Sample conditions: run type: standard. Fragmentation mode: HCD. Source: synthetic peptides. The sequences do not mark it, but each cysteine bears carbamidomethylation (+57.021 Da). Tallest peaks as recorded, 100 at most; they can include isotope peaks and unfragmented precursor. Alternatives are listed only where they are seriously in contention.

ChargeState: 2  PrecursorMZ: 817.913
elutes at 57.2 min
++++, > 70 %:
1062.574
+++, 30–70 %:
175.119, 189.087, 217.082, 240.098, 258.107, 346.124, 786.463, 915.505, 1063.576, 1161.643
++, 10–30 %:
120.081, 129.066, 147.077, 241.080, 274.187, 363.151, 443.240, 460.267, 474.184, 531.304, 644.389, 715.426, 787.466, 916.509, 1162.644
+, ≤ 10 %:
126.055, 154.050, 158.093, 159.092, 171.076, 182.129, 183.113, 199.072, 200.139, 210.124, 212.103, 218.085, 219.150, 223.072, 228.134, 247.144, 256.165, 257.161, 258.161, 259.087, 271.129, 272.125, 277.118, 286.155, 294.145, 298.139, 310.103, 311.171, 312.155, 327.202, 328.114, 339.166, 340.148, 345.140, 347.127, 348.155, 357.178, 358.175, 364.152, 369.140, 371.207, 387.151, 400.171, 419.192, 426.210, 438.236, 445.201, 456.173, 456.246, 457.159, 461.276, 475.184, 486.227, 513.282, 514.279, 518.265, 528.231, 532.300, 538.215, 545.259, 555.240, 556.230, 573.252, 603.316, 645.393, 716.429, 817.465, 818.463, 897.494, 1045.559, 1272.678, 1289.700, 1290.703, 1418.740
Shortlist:
* SEEQVFEAALAWVR (0.99)
Mods: none
Calculated mass: 1633.8100 Da
Matched intensity: 84%
Peak labels:
y9: 1062.574
b2: 217.082
y7: 786.463
y9+i: 1063.576
y8: 915.505
internal EQ-H2O: 240.098
internal EQ: 258.107
a2: 189.087
y10: 1161.643
b3: 346.124
y1: 175.119
y6: 715.426
y4: 531.304
b4: 474.184
y3: 460.267
y5: 644.389
y10+i: 1162.644
y7+i: 787.466
y8+i: 916.509
y2: 274.187
y3-NH3: 443.240
Imm-F: 120.081
internal FEA: 348.155
internal FE: 277.118
internal EQV-H2O: 339.166
y2-NH3: 257.161
internal EEQ-H2O: 369.140
internal QV-CO: 200.139
b4-H2O: 456.173
b3-H2O: 328.114
b5: 573.252
y11: 1289.700
b2-H2O: 199.072
y6+i: 716.429
internal QV: 228.134
internal FEAA: 419.192
Imm-W: 159.092
internal EEQ: 387.151
internal EQV: 357.178
y4-NH3: 514.279
internal AAL: 256.165
internal AALA: 327.202
y5+i: 645.393
y8-H2O: 897.494
y11+i: 1290.703
b5-H2O: 555.240
y11-NH3: 1272.678
b5-NH3: 556.230
b4+i: 475.184
internal WV-CO: 258.161
internal WV: 286.155
internal EAA: 272.125
b4-NH3: 457.159
internal VF: 247.144
y12: 1418.740
internal LAW: 371.207
a5: 545.259
b2+i: 218.085
internal VF-CO: 219.150
y1-NH3: 158.093
b3+i: 347.127